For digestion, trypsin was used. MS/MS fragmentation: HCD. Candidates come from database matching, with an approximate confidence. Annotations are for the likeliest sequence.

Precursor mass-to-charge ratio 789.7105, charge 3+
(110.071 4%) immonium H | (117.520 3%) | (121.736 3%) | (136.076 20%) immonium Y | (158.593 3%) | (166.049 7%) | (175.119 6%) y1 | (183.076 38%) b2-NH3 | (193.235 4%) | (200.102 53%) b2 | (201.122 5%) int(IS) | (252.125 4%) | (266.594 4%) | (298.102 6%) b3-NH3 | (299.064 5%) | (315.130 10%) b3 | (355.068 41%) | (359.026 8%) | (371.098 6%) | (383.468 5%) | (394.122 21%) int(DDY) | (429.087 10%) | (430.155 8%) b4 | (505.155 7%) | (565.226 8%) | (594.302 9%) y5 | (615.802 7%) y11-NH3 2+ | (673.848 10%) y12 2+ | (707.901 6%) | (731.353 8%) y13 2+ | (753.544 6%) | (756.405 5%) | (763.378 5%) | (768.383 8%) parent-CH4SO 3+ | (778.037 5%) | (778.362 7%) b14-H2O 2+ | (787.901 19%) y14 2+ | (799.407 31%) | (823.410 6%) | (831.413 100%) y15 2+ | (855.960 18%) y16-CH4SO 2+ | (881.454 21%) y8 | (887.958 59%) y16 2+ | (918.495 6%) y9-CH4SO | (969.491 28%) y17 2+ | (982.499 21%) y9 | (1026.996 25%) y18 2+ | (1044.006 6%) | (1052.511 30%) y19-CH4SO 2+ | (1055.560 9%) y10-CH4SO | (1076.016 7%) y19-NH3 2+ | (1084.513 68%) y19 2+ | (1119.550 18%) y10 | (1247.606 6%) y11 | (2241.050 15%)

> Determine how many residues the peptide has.
The peptide is 21 residues long.

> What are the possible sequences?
{"AQDDYISLDVQHTSSISGM(ox)KR": "99%"}

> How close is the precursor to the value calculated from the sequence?
The calculated m/z is 789.7130, so the error is -3.2 ppm.

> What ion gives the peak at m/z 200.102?
m/z 200.102 is identified as b2, representing the first 2 residues (AQ), charge 1+.

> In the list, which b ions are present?
b2, b3 and b4.

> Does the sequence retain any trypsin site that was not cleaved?
1 (after K20).